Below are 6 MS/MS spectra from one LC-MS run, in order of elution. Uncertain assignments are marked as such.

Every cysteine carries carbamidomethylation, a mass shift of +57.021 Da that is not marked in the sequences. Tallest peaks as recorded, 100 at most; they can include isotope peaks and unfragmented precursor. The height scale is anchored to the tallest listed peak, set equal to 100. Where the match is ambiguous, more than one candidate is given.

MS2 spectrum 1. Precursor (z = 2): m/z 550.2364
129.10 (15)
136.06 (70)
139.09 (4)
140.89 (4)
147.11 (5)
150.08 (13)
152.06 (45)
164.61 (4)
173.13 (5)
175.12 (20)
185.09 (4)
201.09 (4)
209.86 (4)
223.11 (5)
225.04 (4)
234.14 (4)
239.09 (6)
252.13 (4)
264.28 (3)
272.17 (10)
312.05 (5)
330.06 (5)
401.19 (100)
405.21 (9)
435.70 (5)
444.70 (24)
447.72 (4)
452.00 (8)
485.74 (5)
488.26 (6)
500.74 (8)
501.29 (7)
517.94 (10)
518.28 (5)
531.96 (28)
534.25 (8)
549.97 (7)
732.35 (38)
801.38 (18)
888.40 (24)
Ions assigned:
173.13,a2+
175.12,y1+
401.19,y7-H3PO4++
405.21,y3+
444.70,y8-H3PO4++
534.25,y4+
732.35,y6+
801.38,y7-H3PO4+
888.40,y8-H3PO4+
Best hit: ISS(ph)PTETER
Certainty: firm
PTMs: phosphorylation on S3
Formula: C41H71N12O21P
Explained intensity: 44%
Stretches of unproven order: I1-S3, P4-T5, T7-E8

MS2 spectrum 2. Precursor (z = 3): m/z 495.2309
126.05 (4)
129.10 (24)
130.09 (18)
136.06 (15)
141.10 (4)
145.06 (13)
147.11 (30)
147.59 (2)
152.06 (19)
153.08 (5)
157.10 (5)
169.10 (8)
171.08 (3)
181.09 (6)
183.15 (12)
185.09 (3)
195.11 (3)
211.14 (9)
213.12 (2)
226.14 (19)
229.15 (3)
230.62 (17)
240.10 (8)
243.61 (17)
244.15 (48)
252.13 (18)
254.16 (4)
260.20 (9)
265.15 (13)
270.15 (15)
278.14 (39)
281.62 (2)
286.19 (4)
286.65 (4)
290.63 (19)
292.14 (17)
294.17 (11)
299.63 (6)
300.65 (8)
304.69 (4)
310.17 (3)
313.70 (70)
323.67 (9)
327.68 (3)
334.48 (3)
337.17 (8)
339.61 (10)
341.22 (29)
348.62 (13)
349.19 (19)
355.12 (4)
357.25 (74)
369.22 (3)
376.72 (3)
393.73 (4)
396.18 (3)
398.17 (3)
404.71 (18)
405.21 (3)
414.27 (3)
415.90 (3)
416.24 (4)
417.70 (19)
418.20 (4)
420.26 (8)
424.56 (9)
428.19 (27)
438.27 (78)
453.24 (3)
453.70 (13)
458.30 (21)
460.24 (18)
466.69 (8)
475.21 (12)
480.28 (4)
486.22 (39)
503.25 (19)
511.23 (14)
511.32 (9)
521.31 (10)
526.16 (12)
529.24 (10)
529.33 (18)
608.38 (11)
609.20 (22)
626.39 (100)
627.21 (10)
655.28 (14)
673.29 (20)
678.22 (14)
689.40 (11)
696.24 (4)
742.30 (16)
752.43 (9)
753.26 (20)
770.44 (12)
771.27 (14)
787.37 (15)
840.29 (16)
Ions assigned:
129.10,y1-H2O+
130.09,y1-NH3+
141.10,PA-CO internal
145.06,SG internal
147.11,y1+
169.10,PA internal
183.15,PL-CO internal
185.09,SP internal
211.14,PL internal
252.13,PAT-H2O internal
260.20,y2+
270.15,PAT internal
304.69,y6-H2O++
313.70,y6++
348.62,b6-H2O++
357.25,y3+
376.72,y8-H2O++
428.19,b4-H3PO4+
458.30,y4+
480.28,PATPL internal
511.32,y5-H2O+
526.16,b4+
529.24,b5-H3PO4+
529.33,y5+
608.38,y6-H2O+
609.20,b5-H2O+
626.39,y6+
627.21,b5+
673.29,b7-H3PO4+
696.24,b6-H2O+
752.43,y8-H2O+
753.26,b7-H2O+
770.44,y8+
771.27,b7+
840.29,b8-H2O+
Best hit: RS(ph)SDTSGSPATPLK
Certainty: tentative
Lower-ranked matches: RSS(ph)DTSGSPATPLK (tentative)
The peaks do not settle the modification site.

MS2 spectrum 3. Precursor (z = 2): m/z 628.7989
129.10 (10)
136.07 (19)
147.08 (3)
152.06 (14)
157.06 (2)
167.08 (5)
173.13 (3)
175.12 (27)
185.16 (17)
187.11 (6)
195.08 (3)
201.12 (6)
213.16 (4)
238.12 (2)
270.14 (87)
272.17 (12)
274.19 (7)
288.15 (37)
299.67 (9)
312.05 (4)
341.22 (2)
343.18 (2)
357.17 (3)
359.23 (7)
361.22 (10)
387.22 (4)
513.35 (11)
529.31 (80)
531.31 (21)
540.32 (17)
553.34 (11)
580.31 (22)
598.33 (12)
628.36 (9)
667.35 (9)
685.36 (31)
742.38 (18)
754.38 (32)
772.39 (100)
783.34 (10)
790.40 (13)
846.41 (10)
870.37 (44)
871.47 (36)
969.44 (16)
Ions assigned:
147.08,a2+
157.06,b2-H2O+
173.13,SL-CO internal
175.12,y1+
185.16,LV-CO internal
187.11,VS internal
201.12,SL internal
213.16,LV internal
270.14,b3-H2O+
274.19,y2+
288.15,b3+
299.67,y6-H3PO4++
343.18,y7-H3PO4++
359.23,a4+
361.22,y3+
387.22,b4+
529.31,y5+
598.33,y6-H3PO4+
685.36,y7-H3PO4+
772.39,y8-H3PO4+
783.34,y7+
870.37,y8+
969.44,y9+
Best hit: SSLVSSS(ph)PASVR
Certainty: firm
PTMs: phosphorylation on S7
Formula: C48H86N15O22P
Explained intensity: 65%
Stretches of unproven order: S1-L3, S6-S7, P8-A9

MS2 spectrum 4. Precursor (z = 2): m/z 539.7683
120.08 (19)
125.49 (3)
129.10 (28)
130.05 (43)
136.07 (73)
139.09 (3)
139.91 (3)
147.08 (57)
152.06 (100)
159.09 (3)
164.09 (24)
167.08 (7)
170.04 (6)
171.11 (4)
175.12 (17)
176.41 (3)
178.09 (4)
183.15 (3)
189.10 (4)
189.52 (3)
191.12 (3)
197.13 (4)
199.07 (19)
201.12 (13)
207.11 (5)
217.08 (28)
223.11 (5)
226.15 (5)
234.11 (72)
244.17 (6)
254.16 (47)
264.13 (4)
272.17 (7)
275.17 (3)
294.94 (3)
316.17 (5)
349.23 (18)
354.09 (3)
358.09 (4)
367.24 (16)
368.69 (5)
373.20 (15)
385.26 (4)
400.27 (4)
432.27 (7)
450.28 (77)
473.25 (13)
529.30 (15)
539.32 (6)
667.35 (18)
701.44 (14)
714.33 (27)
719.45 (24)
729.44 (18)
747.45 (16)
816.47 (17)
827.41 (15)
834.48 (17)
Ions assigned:
130.05,y1-NH3+
147.08,y1+
201.12,SL internal
217.08,y2-NH3+
234.11,y2+
254.16,b2+
349.23,b3-H2O+
367.24,b3+
450.28,b4-H3PO4+
714.33,b6-H2O+
747.45,b7-H3PO4+
827.41,b7-H2O+
834.48,b8-H3PO4+
Best hit: RPLT(ph)PSLSQ
Certainty: firm
PTMs: phosphorylation on T4
Formula: C43H76N13O17P
Explained intensity: 45%
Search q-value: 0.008
Stretches of unproven order: R1-P2, T4-L7

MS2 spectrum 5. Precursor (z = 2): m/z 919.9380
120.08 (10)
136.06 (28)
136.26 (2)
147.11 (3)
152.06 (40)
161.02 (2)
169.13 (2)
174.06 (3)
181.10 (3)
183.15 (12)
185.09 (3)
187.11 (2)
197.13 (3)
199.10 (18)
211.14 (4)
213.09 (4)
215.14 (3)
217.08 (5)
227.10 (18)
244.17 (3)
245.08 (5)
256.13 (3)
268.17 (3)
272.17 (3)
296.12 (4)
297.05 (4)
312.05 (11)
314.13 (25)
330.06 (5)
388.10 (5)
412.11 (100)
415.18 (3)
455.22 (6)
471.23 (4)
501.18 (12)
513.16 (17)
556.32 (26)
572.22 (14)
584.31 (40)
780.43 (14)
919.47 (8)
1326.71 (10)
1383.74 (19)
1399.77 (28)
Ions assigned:
120.08,immonium F
169.13,PV-CO internal
183.15,LP-CO internal
197.13,PV internal
211.14,LP internal
215.14,TL internal
217.08,y2-H3PO4+
227.10,PE internal
297.05,y2-H2O+
314.13,y3-H3PO4+
412.11,y3+
415.18,y4-H3PO4+
471.23,b4+
513.16,y4+
556.32,a5+
584.31,b5+
780.43,b7+
1326.71,b12+
Best hit: RNEALPVTLGFQTPES(ph)
Certainty: fair
Lower-ranked matches: RNEALPVTLGFQT(ph)PES (speculative)
The peaks do not settle the modification site.

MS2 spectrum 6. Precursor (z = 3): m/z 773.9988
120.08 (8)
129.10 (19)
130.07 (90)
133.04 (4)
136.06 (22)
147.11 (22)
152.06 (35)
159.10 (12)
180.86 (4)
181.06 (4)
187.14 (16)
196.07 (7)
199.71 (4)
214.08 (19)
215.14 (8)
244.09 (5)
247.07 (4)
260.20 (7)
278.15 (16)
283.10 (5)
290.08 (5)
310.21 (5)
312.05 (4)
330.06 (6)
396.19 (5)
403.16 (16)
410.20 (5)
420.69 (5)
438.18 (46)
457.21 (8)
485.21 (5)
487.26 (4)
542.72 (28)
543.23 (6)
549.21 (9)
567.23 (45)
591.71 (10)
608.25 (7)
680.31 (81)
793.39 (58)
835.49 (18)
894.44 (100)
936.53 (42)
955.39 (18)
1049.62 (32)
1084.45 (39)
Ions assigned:
129.10,y1-H2O+
133.04,immonium C(cam)
147.11,y1+
187.14,LT-CO internal
215.14,LT internal
244.09,QD internal
247.07,DM internal
278.15,y2+
283.10,b3-H2O+
290.08,EC internal
403.16,LEC internal
420.69,b7-H3PO4++
438.18,y3+
457.21,b4+
485.21,b8-H3PO4++
542.72,b9-H3PO4++
543.23,b9-H3PO4++ 13C
549.21,y4-H2O+
567.23,y4+
591.71,b9++
608.25,b10-H3PO4++
680.31,y5+
793.39,y6+
894.44,y7+
1084.45,b9-H3PO4+
Best hit: GQDRWS(ph)QEDMLTLLECMK
Certainty: firm
PTMs: phosphorylation on S6
Formula: C93H151N26O35PS3
Explained intensity: 62%
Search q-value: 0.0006
Stretches of unproven order: G1-R4, W5-D9, M10-L11

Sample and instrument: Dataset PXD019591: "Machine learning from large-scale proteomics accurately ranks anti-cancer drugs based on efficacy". Sample organism: Homo sapiens. Proteomic and phosphoproteomic profiling of a panel of AML, esophageal and hepatocellular carcinoma cell lines, each grown in three independent cultures, to train a machine learning model that ranks anti-cancer drugs by efficacy. Runs are basal profiles without drug treatment. Sample details: material: cancer cell line. Proteolysis: trypsin. The experiment used Q Exactive Plus as its mass spectrometer.